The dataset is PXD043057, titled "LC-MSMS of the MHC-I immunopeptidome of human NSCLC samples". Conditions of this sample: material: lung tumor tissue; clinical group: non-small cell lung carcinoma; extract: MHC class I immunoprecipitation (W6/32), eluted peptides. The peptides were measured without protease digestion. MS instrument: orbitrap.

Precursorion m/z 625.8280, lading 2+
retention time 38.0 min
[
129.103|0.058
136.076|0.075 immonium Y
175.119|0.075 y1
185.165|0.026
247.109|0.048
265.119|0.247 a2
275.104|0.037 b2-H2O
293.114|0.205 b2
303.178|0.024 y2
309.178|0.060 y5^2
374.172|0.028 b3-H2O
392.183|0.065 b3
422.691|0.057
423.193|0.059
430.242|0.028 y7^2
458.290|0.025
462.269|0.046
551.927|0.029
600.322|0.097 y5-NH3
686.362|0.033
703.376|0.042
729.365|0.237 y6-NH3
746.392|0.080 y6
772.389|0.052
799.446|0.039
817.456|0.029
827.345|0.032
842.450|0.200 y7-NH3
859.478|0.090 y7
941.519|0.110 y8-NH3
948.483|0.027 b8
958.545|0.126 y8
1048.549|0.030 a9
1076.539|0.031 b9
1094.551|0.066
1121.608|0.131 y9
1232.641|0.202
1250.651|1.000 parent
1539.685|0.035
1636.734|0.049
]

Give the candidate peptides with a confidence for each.
1. EYVIESARQR (secure, 99%)

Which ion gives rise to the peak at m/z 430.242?
The m/z 430.242 peak is y7^2, meaning the last 7 residues (IESARQR), charge 2+.

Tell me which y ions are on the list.
y1, y2, y5, y6, y7, y8 and y9.